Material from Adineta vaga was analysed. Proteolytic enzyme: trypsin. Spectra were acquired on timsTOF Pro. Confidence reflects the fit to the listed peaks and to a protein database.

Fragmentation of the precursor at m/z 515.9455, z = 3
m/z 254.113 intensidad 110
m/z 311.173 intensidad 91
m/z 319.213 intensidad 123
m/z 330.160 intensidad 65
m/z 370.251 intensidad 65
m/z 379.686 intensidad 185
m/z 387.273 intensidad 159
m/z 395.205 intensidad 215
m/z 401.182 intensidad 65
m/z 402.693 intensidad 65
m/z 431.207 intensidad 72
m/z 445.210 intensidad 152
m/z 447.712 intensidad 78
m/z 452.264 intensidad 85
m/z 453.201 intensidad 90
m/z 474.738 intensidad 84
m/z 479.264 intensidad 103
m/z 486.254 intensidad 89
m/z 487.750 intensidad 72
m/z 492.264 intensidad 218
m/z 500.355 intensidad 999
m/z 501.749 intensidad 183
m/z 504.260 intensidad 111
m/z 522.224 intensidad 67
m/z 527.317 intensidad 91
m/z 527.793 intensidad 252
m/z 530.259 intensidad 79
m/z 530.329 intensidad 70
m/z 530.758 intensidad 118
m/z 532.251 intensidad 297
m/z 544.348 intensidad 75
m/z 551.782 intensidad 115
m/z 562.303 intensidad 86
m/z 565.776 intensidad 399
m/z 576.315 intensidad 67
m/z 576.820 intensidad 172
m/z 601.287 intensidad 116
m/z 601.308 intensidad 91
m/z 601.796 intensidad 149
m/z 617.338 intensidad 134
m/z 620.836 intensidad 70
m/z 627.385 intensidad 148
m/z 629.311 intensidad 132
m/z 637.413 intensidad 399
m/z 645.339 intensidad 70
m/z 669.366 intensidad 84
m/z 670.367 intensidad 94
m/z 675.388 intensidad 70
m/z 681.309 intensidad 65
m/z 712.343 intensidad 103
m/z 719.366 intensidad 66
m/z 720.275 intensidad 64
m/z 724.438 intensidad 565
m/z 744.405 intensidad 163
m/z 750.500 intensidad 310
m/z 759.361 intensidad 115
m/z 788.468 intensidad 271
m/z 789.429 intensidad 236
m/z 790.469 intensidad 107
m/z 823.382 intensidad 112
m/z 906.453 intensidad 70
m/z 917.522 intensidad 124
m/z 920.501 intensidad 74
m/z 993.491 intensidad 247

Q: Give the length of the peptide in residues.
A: It has 14 residues.

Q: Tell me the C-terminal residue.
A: The residue is lysine (K).

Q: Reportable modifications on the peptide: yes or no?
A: No, none.

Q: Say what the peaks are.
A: 379.686 -> b7++ | 395.205 -> b4 | 445.210 -> b8++ | 492.264 -> b5 | 501.749 -> b9++ | 527.317 -> y5-NH3 | 527.793 -> y9++ | 544.348 -> y5 | 565.776 -> b10++ | 576.315 -> y10++ | 601.287 -> b11++ | 629.311 -> b6 | 669.366 -> y12++ | 788.468 -> y7 | 917.522 -> y8

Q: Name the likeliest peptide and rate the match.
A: {"AHVSPHEMLQAVVK": "confident"}

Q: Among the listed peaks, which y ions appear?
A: y5, y7, y8, y9, y10 and y12.

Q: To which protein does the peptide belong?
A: Ubiquitin carboxyl-terminal hydrolase 39 (EDS130_LOCUS3666, A0A814T405, Adineta ricciae), residues 252 to 265; number of other genes with the same peptide: 5.

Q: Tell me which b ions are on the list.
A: b4, b5, b6, b7, b8, b9, b10 and b11.

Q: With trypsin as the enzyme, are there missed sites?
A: Missed cleavages: none.